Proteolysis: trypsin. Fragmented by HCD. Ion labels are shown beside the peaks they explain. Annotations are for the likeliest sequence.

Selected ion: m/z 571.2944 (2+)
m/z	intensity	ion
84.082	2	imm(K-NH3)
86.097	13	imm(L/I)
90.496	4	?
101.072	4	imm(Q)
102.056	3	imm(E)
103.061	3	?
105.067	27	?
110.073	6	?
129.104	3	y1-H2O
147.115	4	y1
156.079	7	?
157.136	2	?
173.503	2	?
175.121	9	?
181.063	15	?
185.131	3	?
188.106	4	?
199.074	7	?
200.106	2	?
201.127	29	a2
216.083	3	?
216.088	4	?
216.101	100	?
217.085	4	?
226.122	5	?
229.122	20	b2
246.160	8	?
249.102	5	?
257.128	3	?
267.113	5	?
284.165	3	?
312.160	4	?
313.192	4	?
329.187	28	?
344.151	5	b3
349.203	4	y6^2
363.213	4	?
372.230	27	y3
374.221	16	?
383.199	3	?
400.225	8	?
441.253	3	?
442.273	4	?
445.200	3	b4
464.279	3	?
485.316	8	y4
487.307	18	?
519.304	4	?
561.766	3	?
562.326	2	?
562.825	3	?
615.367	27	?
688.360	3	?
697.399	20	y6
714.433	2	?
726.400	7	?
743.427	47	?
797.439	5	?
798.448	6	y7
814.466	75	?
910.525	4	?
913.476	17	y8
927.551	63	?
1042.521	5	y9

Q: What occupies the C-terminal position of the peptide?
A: Lysine (K)

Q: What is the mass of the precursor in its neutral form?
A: Computed: 1140.574 Da. Method: (m/z − 1.00728) × 2.

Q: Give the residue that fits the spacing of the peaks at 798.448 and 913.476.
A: The two peaks differ by 115.028; this matches aspartate (D), residue mass 115.027.

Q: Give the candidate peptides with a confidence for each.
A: {"VEDTPDLPQK": "99%"}

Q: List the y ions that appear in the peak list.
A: y1, y3, y4, y6, y7, y8 and y9.